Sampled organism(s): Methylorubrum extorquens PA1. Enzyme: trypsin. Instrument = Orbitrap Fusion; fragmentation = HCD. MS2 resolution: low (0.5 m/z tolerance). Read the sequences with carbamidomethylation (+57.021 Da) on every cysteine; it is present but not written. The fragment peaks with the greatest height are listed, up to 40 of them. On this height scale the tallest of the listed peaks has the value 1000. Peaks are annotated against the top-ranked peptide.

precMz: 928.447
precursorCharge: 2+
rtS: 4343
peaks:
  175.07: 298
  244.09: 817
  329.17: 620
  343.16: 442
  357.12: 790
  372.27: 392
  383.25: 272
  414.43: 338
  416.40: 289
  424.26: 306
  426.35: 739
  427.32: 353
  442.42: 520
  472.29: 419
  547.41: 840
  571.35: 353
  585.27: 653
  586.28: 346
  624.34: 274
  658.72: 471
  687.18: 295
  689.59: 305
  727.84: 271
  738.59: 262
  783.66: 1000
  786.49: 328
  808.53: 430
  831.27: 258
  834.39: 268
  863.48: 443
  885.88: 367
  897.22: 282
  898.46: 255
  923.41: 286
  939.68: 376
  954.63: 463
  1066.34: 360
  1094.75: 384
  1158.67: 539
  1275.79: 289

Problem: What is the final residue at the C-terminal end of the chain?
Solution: That is arginine (R).

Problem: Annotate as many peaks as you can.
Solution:
  175.07 y1 +R
  343.16 y3 +AP
  571.35 y5 +LD
  783.66 y7 +PD
  897.22 y8 +N
  954.63 y9 +G
  1158.67 y11 +GM[+15.9949]
  244.09 b3 +GAD
  357.12 b4 +I
  585.27 b6 +ID

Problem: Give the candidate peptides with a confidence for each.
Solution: GADIIDLGM[+15.9949]GNPDLDAPR
Chance of being right: 99%

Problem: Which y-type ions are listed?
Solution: y1, y3, y5, y7, y8, y9 and y11.

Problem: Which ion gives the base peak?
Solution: The peak at m/z 783.66 belongs to y7, i.e. the last 7 residues (PDLDAPR), charge 1+.